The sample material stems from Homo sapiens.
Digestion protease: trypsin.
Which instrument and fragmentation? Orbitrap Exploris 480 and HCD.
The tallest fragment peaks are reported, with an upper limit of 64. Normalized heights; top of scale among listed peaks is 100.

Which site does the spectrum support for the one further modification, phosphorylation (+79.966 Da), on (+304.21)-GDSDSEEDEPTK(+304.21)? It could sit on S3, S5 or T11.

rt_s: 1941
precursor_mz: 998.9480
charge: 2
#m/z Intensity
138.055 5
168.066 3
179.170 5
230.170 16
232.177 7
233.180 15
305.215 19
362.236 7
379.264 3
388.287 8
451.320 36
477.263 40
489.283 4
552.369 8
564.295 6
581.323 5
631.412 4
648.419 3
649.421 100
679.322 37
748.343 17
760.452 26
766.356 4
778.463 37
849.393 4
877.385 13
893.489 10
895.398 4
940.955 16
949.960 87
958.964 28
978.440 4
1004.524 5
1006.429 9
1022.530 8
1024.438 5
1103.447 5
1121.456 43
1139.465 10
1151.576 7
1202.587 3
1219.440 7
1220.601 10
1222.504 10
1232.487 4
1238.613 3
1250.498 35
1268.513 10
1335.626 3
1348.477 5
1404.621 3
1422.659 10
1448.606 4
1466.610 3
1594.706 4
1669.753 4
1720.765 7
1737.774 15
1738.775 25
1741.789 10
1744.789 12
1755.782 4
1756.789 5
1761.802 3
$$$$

site: S5 | peptide: (+304.21)-GDSDS(+79.97)EEDEPTK(+304.21). The observation of b3 at 564.295 and b4 at 679.322 is consistent with S5 and inconsistent with S3. The signal assigned to y3 at 649.421, y4 at 778.463 and y5 at 893.489 is compatible with S5 and not with T11.

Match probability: 99%
Identified fragments:
y1: 451.32
y2: 552.37
y3: 649.42
y4: 778.46
y5: 893.49
y6: 1022.53
y7: 1151.58
b1: 362.24
b2: 477.26
b3: 564.30
b4: 679.32
b8: 1219.44
b9: 1348.48
y3-H2O: 631.41
y4-H2O: 760.45
y6-H2O: 1004.52
y8-H3PO4: 1220.60
y9-H3PO4: 1335.63
y10-H3PO4: 1422.66
b5-H3PO4: 748.34
b6-H3PO4: 877.39
b7-H3PO4: 1006.43
b8-H3PO4: 1121.46
b9-H3PO4: 1250.50
b11-H3PO4: 1448.61
precursor-H3PO4++: 949.96
whole tag: 305.22